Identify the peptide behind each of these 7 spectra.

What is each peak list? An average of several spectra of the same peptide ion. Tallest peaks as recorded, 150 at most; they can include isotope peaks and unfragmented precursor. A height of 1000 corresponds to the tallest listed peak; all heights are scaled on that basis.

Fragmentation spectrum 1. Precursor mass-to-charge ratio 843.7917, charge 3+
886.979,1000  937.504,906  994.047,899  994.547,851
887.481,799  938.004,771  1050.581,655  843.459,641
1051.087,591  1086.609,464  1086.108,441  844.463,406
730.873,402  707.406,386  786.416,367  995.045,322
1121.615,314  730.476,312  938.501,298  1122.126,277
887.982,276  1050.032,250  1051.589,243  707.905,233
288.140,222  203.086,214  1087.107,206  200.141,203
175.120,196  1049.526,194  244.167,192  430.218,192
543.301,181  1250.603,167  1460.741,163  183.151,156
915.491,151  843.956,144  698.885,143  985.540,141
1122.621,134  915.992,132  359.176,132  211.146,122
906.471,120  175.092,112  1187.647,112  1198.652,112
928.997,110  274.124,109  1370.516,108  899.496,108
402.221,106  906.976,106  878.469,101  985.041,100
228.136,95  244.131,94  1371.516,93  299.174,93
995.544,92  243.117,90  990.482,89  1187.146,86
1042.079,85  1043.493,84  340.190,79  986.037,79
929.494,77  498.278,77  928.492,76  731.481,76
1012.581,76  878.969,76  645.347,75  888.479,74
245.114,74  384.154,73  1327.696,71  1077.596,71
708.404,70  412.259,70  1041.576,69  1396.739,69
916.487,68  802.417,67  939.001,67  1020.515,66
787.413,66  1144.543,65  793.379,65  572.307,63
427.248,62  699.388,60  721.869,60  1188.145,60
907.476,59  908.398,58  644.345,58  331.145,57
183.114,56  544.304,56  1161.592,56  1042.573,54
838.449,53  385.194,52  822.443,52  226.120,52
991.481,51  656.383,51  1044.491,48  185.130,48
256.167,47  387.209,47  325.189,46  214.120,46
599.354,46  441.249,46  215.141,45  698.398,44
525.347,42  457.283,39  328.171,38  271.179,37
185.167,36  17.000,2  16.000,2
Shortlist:
#1 GVMAALLTPFDQQQALDKASLRR - 99%
Modifications: none
Bond coverage: 11 of 22
Protein: N-acetylneuraminate lyase (nanA, P0A6L4)
Position in protein: 7-29
Protein's organism: Escherichia coli
Residues the ladder does not order: G1-V2, F10-D11, Q12-D17, K18-R22
Fragment annotation:
175.09: internal MA-CO
175.12: y1
185.13: internal AL
200.14: internal KA
203.09: internal MA
215.14: internal LT
244.13: internal DK
256.17: internal AAL
274.12: internal MAA
288.14: b3
359.18: b4
387.21: internal MAAL
402.22: a5
430.22: b5
441.25: internal QQAL
543.30: b6
544.30: b6 M+1
656.38: b7
698.40: y12-H2O^2+
698.89: y12-NH3^2+
699.39: y12-NH3^2+ M+1
707.41: y12^2+
707.91: y12^2+ M+1
708.40: y12^2+ M+2
730.48: y6
731.48: y6 M+1
838.45: y14^2+
878.47: y15-NH3^2+
878.97: y15-NH3^2+ M+1
886.98: y15^2+
887.48: y15^2+ M+1
887.98: y15^2+ M+2
888.48: y15^2+ M+3
928.49: y16-H2O^2+
929.00: y16-NH3^2+
929.49: y16-NH3^2+ M+1
937.50: y16^2+
938.00: y16^2+ M+1
938.50: y16^2+ M+2
939.00: y16^2+ M+3
985.04: y17-H2O^2+
985.54: y17-NH3^2+
986.04: y17-NH3^2+ M+1
994.05: y17^2+
994.55: y17^2+ M+1
995.05: y17^2+ M+2
995.54: y17^2+ M+3
1041.58: y18-H2O^2+
1042.08: y18-H2O^2+ M+1
1042.57: y18-H2O^2+ M+2
1050.58: y18^2+
1051.09: y18^2+ M+1
1051.59: y18^2+ M+2
1077.60: y19-NH3^2+
1086.11: y19^2+
1086.61: y19^2+ M+1
1087.11: y19^2+ M+2
1121.62: y20^2+
1122.13: y20^2+ M+1
1122.62: y20^2+ M+2
1187.15: y21^2+
1187.65: y21^2+ M+1
1188.15: y21^2+ M+2

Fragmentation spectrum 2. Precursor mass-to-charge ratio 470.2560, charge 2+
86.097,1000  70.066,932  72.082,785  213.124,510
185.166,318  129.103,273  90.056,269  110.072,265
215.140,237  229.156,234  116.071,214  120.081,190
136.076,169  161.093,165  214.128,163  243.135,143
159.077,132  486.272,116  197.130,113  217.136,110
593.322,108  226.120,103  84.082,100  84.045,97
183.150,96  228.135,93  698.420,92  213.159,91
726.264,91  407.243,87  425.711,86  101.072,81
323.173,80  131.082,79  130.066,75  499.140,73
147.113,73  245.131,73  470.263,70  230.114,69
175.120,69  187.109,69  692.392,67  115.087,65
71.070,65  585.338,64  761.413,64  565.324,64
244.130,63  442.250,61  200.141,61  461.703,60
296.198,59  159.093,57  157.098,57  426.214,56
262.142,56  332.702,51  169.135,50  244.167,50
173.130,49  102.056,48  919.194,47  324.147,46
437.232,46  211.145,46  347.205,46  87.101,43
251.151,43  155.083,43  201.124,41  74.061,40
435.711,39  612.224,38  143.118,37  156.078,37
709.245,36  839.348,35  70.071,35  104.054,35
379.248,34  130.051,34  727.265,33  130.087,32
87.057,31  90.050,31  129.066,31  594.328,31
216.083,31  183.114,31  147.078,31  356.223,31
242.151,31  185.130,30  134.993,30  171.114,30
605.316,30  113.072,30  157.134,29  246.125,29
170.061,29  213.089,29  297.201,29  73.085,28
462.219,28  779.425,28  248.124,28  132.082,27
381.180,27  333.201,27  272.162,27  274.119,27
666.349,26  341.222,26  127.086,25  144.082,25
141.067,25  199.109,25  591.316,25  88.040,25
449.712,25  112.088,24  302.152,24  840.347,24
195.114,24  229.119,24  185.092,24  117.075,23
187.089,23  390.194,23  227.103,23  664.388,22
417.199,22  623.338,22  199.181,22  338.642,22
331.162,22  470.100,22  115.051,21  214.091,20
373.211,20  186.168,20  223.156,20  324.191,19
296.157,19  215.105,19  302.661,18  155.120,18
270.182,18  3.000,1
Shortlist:
#1 GVIHWVSAA - 99%
Modifications: none
Bond coverage: 7 of 8
Protein: Glutamine--tRNA ligase (glnS, P00962)
Position in protein: 455-463
Protein's organism: Escherichia coli
Residues the ladder does not order: G1-V2
Fragment annotation:
72.08: Imm-V
73.09: Imm-V M+1
86.10: Imm-L/I
87.10: Imm-L/I M+1
90.06: y1
110.07: Imm-H
129.10: a2
157.10: b2
159.09: Imm-W
161.09: y2
230.11: y3-H2O
248.12: y3
270.18: b3
379.25: a4
407.24: b4
437.23: internal IHW
470.26: p^2+
565.32: a5
593.32: b5
594.33: b5 M+1
664.39: a6
692.39: b6
761.41: b7-H2O
779.43: b7

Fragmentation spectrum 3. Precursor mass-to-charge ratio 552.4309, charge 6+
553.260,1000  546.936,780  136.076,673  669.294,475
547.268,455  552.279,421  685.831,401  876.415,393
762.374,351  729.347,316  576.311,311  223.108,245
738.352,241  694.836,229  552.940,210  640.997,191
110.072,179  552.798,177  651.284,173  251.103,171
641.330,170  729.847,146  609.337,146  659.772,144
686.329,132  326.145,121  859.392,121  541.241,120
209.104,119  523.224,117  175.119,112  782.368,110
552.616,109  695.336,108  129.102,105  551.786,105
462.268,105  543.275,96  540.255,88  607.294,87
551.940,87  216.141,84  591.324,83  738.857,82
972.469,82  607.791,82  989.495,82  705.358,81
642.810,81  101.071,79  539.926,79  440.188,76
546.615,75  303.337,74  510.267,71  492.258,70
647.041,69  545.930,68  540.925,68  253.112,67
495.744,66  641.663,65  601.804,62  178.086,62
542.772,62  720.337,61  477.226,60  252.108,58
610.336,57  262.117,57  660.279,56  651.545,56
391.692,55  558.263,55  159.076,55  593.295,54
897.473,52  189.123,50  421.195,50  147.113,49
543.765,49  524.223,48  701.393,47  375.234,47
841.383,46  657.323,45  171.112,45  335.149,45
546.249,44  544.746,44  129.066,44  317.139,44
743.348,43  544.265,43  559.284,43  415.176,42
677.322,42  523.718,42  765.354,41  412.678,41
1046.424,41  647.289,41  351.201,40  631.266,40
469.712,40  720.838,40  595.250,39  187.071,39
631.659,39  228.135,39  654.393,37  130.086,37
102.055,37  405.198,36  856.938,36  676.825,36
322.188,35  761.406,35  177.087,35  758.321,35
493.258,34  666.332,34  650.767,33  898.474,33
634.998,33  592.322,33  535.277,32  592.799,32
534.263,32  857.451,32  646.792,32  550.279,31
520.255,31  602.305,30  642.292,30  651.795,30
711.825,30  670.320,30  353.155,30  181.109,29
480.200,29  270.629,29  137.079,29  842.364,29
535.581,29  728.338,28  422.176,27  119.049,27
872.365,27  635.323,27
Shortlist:
#1 HAISTVVPSRPVSHHSNNAGGGTSSNYHHGSSA - 90%
Modifications: none
Bond coverage: 13 of 32
Protein: RNA-binding protein Hfq (hfq, P0A6X3)
Position in protein: 57-89
Protein's organism: Escherichia coli
Residues the ladder does not order: H1-A2, S4-T5, V7-N18, G21-T23, H28-S31, S32-A33
Fragment annotation:
110.07: Imm-H
136.08: Imm-Y
137.08: Imm-Y M+1
159.08: y2-H2O
177.09: y2
181.11: a2
209.10: b2
322.19: b3
415.18: internal NYH
440.19: y14^3+
480.20: y9^2+
492.26: b5-H2O
493.26: b5-H2O M+1
510.27: b5
523.72: y10^2+
524.22: y10^2+ M+1
591.32: b6-H2O
592.32: b6-H2O M+1
595.25: y6
609.34: b6
610.34: b6 M+1
631.27: y13^2+
641.00: b18^3+
641.33: b18^3+ M+1
641.66: b18^3+ M+2
650.77: y14-H2O^2+
659.77: y14^2+
660.28: y14^2+ M+1
758.32: y7
872.37: y8
1046.42: y10

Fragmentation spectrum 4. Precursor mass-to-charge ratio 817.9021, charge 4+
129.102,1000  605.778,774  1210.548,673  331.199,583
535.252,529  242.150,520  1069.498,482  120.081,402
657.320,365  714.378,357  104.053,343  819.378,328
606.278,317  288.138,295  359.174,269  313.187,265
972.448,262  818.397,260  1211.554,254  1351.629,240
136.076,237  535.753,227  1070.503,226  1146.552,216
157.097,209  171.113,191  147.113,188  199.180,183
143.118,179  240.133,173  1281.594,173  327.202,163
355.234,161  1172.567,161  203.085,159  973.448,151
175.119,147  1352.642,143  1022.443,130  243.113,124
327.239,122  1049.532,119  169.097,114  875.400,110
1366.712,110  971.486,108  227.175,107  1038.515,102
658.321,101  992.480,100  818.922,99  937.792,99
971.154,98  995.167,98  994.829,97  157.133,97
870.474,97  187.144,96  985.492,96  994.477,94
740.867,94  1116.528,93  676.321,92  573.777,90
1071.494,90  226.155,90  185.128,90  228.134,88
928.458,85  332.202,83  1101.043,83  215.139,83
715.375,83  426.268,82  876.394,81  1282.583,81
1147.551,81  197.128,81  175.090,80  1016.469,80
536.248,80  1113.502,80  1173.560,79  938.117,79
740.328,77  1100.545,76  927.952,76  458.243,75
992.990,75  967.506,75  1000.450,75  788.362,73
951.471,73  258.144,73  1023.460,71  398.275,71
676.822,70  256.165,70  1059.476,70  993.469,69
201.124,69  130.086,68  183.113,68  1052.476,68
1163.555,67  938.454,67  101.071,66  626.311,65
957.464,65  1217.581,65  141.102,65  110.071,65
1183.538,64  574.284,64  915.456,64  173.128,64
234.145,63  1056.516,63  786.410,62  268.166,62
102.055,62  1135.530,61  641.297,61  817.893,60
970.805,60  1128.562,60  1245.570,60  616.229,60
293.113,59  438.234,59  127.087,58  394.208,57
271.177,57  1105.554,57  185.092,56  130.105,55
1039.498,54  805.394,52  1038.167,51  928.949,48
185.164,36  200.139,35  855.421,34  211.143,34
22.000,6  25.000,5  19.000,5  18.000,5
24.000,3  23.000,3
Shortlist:
#1 GVMAVDENDKIIEFVEKPANPPSMPNDPSK - 99%
Modifications: none
Bond coverage: 18 of 29
Protein: Glucose-1-phosphate adenylyltransferase (glgC, P0A6V1)
Position in protein: 179-208
Protein's organism: Escherichia coli
Residues the ladder does not order: G1-V2, D6-K10, F14-K17, P18-A19, P25-D27
Fragment annotation:
102.06: Imm-E
104.05: Imm-M
120.08: Imm-F
129.10: a2
130.09: y1-NH3
130.11: a2 M+1
141.10: internal PA-CO
143.12: internal AV-CO
147.11: y1
157.10: b2
169.10: internal PA
171.11: internal AV
175.09: internal MA-CO
185.09: internal PS
199.18: internal II-CO
203.09: internal MA
226.16: internal KP
227.18: internal II
234.15: y2
240.13: internal EK-H2O
258.14: internal EK
288.14: b3
313.19: y3-H2O
331.20: y3
332.20: y3 M+1
359.17: b4
458.24: b5
535.25: y10^2+
535.75: y10^2+ M+1
536.25: y10^2+ M+2
657.32: y6
658.32: y6 M+1
676.32: y13^2+
676.82: y13^2+ M+1
788.36: y7
817.89: p^4+
875.40: y8
876.39: y8 M+1
927.95: y17^2+
928.46: y17^2+ M+1
928.95: y17^2+ M+2
937.79: y25^3+
938.12: y25^3+ M+1
938.45: y25^3+ M+2
970.81: y26^3+
971.15: y26^3+ M+1
971.49: y26^3+ M+2
972.45: y9
973.45: y9 M+1
992.48: y18^2+
992.99: y18^2+ M+1
1038.17: y28^3+
1038.52: y28^3+ M+1
1052.48: y10-NH3
1059.48: b10
1069.50: y10
1070.50: y10 M+1
1071.49: y10 M+2
1100.55: b20^2+
1101.04: b20^2+ M+1
1105.55: y20^2+
1172.57: b11
1173.56: b11 M+1
1183.54: y11
1351.63: y13
1352.64: y13 M+1

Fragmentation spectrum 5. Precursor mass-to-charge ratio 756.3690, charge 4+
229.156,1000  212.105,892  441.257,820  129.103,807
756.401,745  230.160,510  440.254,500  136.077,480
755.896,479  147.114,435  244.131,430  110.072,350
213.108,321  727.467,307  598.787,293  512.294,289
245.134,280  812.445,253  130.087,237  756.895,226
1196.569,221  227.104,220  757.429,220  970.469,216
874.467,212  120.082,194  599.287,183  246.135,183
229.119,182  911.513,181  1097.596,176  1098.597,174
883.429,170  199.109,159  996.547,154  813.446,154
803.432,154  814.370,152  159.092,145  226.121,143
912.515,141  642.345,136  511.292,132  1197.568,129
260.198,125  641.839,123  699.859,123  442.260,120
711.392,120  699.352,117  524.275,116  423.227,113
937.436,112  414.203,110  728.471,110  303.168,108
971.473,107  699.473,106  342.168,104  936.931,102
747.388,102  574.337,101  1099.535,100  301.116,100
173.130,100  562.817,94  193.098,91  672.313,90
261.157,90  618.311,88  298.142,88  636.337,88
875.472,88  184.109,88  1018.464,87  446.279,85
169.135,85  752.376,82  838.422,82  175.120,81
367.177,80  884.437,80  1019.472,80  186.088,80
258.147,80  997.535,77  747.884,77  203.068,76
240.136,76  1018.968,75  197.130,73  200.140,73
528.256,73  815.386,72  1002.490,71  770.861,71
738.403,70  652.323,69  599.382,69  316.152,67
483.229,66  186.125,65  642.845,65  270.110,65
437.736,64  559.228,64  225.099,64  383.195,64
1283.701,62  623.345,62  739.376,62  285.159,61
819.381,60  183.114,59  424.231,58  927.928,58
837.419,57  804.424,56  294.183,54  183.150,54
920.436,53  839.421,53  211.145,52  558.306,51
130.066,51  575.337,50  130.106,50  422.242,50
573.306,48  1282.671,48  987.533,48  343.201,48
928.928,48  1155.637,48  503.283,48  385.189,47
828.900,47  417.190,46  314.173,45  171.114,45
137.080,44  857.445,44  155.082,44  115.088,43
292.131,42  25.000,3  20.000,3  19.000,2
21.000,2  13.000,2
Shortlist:
#1 GYSHNLFTVSNEHGLSEYLAGKDELNK - 99%
Modifications: none
Bond coverage: 14 of 26
Protein: Tyrosine-protein kinase etk (etk, P38134)
Position in protein: 573-599
Protein's organism: Escherichia coli
Residues the ladder does not order: G1-N5, S10-L15, S16-E17, G21-K22, E24-L25
Fragment annotation:
110.07: Imm-H
120.08: Imm-F
129.10: y1-H2O
130.09: y1-NH3
130.11: y1-H2O M+1
136.08: Imm-Y
137.08: Imm-Y M+1
147.11: y1
193.10: a2
240.14: internal GLS-H2O
244.13: y2-NH3
258.15: internal GLS
261.16: y2
437.74: y8^2+
503.28: y4
559.23: b5
618.31: y5
672.31: b6
803.43: y7
804.42: y7 M+1
819.38: b7
828.90: b15^2+
857.45: y8-NH3
874.47: y8
875.47: y8 M+1
920.44: b8
927.93: b17-H2O^2+
936.93: b17^2+
937.44: b17^2+ M+1
1002.49: y18^2+
1018.46: b18^2+
1018.97: b18^2+ M+1
1019.47: b18^2+ M+2

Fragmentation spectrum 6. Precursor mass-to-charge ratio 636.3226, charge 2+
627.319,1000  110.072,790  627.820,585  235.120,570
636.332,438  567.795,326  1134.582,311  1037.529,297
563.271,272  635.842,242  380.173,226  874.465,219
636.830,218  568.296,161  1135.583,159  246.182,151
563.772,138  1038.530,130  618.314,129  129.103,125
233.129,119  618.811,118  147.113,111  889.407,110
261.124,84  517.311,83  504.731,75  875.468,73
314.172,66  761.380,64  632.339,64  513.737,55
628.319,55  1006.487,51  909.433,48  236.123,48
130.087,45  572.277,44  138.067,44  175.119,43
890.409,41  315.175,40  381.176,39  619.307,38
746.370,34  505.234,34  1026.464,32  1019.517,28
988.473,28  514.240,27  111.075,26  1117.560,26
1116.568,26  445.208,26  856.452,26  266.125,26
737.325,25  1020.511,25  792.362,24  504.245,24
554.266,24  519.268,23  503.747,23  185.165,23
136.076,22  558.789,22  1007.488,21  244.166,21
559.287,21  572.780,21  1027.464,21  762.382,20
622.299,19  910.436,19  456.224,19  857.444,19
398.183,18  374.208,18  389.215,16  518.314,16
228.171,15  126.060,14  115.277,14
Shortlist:
#1 HPYLEDRDVK - 99%
Modifications: none
Bond coverage: 9 of 9
Protein: ATP synthase gamma chain (atpG, P0ABA6)
Position in protein: 65-74
Protein's organism: Escherichia coli
Residues the ladder does not order: none
Fragment annotation:
110.07: Imm-H
111.08: Imm-H M+1
129.10: y1-H2O
130.09: y1-NH3
136.08: Imm-Y
147.11: y1
228.17: y2-H2O
233.13: internal PY-CO
235.12: b2
236.12: b2 M+1
246.18: y2
261.12: internal PY
374.21: internal PYL
380.17: b3-H2O
381.18: b3-H2O M+1
398.18: b3
456.22: b7^2+
504.73: b8-H2O^2+
505.23: b8-H2O^2+ M+1
513.74: b8^2+
514.24: b8^2+ M+1
517.31: y4
518.31: y4 M+1
519.27: y8^2+
554.27: b9-H2O^2+
558.79: y9-H2O^2+
559.29: y9-H2O^2+ M+1
563.27: b9^2+
563.77: b9^2+ M+1
567.80: y9^2+
568.30: y9^2+ M+1
622.30: b5-H2O
627.32: p-H2O^2+
627.82: p-H2O^2+ M+1
628.32: p-H2O^2+ M+2
632.34: y5
636.33: p^2+
636.83: p^2+ M+1
737.33: b6-H2O
761.38: y6
762.38: y6 M+1
856.45: y7-H2O
857.44: y7-NH3
874.47: y7
875.47: y7 M+1
1019.52: y8-H2O
1020.51: y8-H2O M+1
1026.46: b8
1027.46: b8 M+1
1037.53: y8
1038.53: y8 M+1
1116.57: y9-H2O
1117.56: y9-NH3
1134.58: y9
1135.58: y9 M+1

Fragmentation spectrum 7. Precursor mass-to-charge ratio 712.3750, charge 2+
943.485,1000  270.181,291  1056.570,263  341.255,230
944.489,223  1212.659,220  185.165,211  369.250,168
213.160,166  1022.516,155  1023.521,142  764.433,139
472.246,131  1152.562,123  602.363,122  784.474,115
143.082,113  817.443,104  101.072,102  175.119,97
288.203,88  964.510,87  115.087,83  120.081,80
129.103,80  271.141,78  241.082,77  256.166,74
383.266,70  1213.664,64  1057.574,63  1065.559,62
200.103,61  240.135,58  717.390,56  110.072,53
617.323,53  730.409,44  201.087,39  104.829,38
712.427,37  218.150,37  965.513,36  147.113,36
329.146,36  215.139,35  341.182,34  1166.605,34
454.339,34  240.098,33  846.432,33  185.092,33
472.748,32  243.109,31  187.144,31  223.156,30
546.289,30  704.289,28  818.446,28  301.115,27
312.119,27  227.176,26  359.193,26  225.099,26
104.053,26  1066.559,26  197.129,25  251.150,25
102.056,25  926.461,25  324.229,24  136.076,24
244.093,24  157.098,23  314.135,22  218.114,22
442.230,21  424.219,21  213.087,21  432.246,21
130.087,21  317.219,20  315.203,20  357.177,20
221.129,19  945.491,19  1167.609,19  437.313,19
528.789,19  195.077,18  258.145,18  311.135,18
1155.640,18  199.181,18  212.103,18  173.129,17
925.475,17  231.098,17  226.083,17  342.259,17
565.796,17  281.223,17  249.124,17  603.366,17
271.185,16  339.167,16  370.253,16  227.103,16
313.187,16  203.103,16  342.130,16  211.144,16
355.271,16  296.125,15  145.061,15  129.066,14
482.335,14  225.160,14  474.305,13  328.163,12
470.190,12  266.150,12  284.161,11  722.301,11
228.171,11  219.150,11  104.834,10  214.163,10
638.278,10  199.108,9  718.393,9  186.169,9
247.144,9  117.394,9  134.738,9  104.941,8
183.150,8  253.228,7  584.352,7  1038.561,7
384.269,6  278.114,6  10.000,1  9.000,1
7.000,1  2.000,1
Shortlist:
#1 GSLTTFSIANDVAK - 90%
Modifications: none
Bond coverage: 12 of 13
Protein: Potassium-transporting ATPase ATP-binding subunit (kdpB, P03960)
Position in protein: 573-586
Protein's organism: Escherichia coli
Residues the ladder does not order: G1-S2
Fragment annotation:
120.08: Imm-F
129.10: y1-H2O
130.09: y1-NH3
145.06: b2
147.11: y1
218.15: y2
219.15: y2 M+1
240.14: b3-H2O
258.15: b3
317.22: y3
341.18: b4-H2O
359.19: b4
432.25: y4
442.23: b5-H2O
546.29: y5
617.32: y6
730.41: y7
817.44: y8
818.45: y8 M+1
964.51: y9
965.51: y9 M+1
1065.56: y10
1066.56: y10 M+1
1166.61: y11
1167.61: y11 M+1

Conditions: Sample organism: Escherichia coli. Fragmented using HCD.